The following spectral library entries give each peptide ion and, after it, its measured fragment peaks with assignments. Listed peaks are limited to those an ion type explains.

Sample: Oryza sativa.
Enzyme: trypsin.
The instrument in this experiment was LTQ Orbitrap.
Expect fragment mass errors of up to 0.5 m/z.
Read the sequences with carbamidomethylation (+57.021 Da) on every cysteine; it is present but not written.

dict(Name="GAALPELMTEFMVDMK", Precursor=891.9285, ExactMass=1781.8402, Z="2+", peaks=[(1470.54, 100, "y12"), (735.75, 76, "y12 2+"), (770.47, 49, "y6"), (1390.61, 46, "b13"), (1471.48, 40, "y12 isotope"), (1132.55, 30, "a11"), (1291.28, 26, "b12"), (1505.42, 24, "b14"), (828.09, 22, "y14 2+"), (1000.58, 17, "y8"), (652.42, 16, "b7"), (792.19, 16, "y13 2+"), (1013.31, 16, "b10"), (278.29, 12, "y2"), (393.32, 11, "y3"), (783.45, 11, "b8")])
How sure: 0.99

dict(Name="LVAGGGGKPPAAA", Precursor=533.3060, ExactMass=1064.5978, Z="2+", peaks=[(853.31, 100, "y11"), (524.08, 55, "prec-H2O 2+"), (782.22, 45, "y10"), (427.19, 42, "y11 2+"), (488.77, 37, "b12 2+"), (426.16, 31, "y5"), (640.25, 30, "b8"), (668.25, 25, "y8"), (725.28, 22, "y9"), (408.17, 20, "y5-H2O"), (213.03, 19, "b2"), (611.35, 18, "y7"), (905.43, 17, "b11"), (284.17, 13, "b3"), (185.14, 10, "a2"), (455.16, 9, "b6"), (554.25, 7, "y6"), (854.19, 6, "y11 isotope"), (370.25, 5, "a5"), (341.04, 4, "b4")])
How sure: 0.99

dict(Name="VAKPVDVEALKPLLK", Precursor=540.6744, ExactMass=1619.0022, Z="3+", peaks=[(661.73, 100, "y12 2+"), (725.77, 21, "y13 2+"), (484.17, 20, "y13 3+"), (505.91, 9, "y9 2+"), (392.01, 6, "y7 2+"), (598.49, 6, "y5"), (470.35, 5, "y4"), (610.38, 5, "b6"), (711.52, 4, "y6"), (760.89, 4, "y14 2+"), (709.30, 3, "b7"), (737.52, 3, "b14 2+"), (782.53, 3, "y7"), (838.49, 3, "b8"), (909.52, 2, "b9"), (652.55, 2, "y12-H2O 2+"), (563.56, 2, "y10 2+"), (783.63, 2, "y7 isotope"), (712.57, 2, "y6 isotope"), (599.54, 2, "y5 isotope"), (911.61, 2, "y8"), (471.40, 1, "y4 isotope"), (710.41, 1, "b7 isotope"), (839.58, 1, "b8 isotope"), (912.60, 1, "y8 isotope")])
How sure: 0.99

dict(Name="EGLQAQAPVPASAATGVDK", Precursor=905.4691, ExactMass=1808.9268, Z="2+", peaks=[(1112.44, 100, "y12"), (1183.55, 43, "y13"), (680.27, 33, "b7-H2O"), (1113.47, 31, "y12 isotope"), (698.28, 20, "b7"), (1184.61, 17, "y13 isotope"), (894.30, 13, "b9"), (481.15, 11, "b5-H2O"), (1382.52, 10, "y15"), (1311.52, 10, "y14"), (877.33, 8, "b9-NH3"), (609.14, 8, "b6-H2O"), (627.20, 7, "b6"), (876.33, 7, "b9-H2O"), (1383.53, 5, "y15 isotope"), (748.30, 5, "y8"), (1294.38, 5, "y14-NH3"), (1062.31, 4, "b11"), (519.25, 4, "y5"), (1312.65, 4, "y14 isotope"), (755.90, 4, "y16 2+"), (590.39, 4, "y6"), (499.17, 3, "b5"), (699.43, 3, "b7 isotope"), (916.53, 3, "y10"), (661.33, 3, "y7"), (1392.47, 3, "b15"), (895.33, 2, "b9 isotope"), (878.31, 2, "b9-NH3 isotope"), (418.14, 2, "y4"), (1291.51, 2, "b14"), (917.47, 1, "y10 isotope"), (1063.29, 1, "b11 isotope"), (628.27, 1, "b6 isotope"), (1393.61, 1, "b15 isotope")])
How sure: 0.99

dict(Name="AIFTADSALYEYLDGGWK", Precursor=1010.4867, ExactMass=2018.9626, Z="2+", peaks=[(1130.48, 100, "y9"), (890.10, 71, "b9"), (967.33, 65, "y8"), (1243.47, 64, "y10"), (838.35, 47, "y7"), (872.18, 42, "b9-H2O"), (1458.42, 40, "b13"), (562.44, 38, "y5"), (1516.50, 38, "y13"), (1182.30, 36, "b11"), (918.70, 30, "y16 2+"), (1131.36, 29, "y9 isotope"), (1517.31, 25, "y13 isotope"), (777.25, 23, "b8"), (1873.58, 23, "b17"), (1053.32, 22, "b10"), (759.17, 22, "b8-H2O"), (1314.61, 22, "y11"), (447.23, 20, "y4"), (1459.42, 19, "b13 isotope"), (968.24, 18, "y8 isotope"), (1688.50, 17, "y15"), (839.46, 15, "y7 isotope"), (1164.39, 14, "b11-H2O"), (1573.57, 12, "b14"), (1587.53, 11, "y14"), (873.18, 11, "b9-H2O isotope"), (1874.69, 11, "b17 isotope"), (563.40, 10, "y5 isotope"), (909.37, 9, "y16-H2O 2+"), (1588.50, 9, "y14 isotope"), (1441.61, 8, "b13-NH3"), (1244.54, 7, "y10 isotope"), (619.02, 7, "b6"), (1225.49, 7, "y10-H2O"), (891.14, 7, "b9 isotope")])
How sure: 0.99